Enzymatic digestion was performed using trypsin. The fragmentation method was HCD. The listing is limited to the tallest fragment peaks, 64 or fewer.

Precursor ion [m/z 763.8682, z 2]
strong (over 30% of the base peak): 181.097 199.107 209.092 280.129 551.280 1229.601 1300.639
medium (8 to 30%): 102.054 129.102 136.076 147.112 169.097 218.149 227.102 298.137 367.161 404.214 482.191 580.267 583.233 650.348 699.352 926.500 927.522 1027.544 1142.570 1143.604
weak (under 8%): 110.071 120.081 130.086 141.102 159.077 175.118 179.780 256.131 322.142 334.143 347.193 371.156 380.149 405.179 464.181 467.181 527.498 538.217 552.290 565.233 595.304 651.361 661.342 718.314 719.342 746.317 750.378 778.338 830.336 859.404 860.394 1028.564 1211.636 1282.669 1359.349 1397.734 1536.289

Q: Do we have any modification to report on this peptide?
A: Yes. Modification list: acetylation on the N-terminus.

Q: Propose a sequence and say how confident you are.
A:
#1 (ac)-SPASDTYIVFGEAK, probability 99%

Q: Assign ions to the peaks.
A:
147.112	y1
218.149	y2
347.193	y3
404.214	y4
551.280	y5
650.348	y6
926.500	y8
1027.544	y9
1142.570	y10
1229.601	y11
1300.639	y12
699.352	y13++
227.102	b2
298.137	b3
129.102	y1-H2O
130.086	y1-NH3
209.092	b2-H2O
280.129	b3-H2O
367.161	b4-H2O
482.191	b5-H2O
583.233	b6-H2O
102.054	a1
199.107	a2
141.102	int(PA-CO)
159.077	int(AS)
169.097	int(PA)
256.131	int(PAS)
371.156	int(PASD)
405.179	int(FGEA)
120.081	imm F
136.076	imm Y

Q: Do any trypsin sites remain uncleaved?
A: There are none.

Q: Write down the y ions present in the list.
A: y1, y2, y3, y4, y5, y6, y8, y9, y10, y11, y12 and y13.

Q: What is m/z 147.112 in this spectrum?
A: What appears at m/z 147.112 is y1, namely the last residue (K), charge 1+.